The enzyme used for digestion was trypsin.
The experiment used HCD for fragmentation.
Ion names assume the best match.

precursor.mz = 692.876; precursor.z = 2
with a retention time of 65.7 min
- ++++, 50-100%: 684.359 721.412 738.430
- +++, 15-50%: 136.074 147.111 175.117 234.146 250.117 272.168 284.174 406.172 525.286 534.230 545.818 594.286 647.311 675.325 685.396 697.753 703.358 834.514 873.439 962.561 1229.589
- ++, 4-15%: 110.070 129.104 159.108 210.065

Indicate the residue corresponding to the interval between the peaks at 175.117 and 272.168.
Subtraction gives 97.051, which matches the residue mass of proline (P) (97.053).

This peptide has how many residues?
Length: 11 residues.

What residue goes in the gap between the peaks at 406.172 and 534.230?
The gap amounts to 128.058; the matching residue is glutamine (Q) at residue mass 128.059.

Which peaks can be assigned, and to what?
136.074  imm(Y)
175.117  y(1)+
250.117  a(2)+
272.168  y(2)+
406.172  b(3)+
525.286  y(4)-NH3+
534.230  b(4)+
545.818  y(9)-NH3++
647.311  b(5)+
684.359  prec-NH3++
721.412  y(6)-NH3+
738.430  y(6)+
962.561  y(8)-NH3+

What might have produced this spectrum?
NYQQLPVNRPR - 0.99

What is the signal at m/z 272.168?
You are looking at y(2)+ at m/z 272.168, which corresponds to the last 2 residues (PR), charge 1+.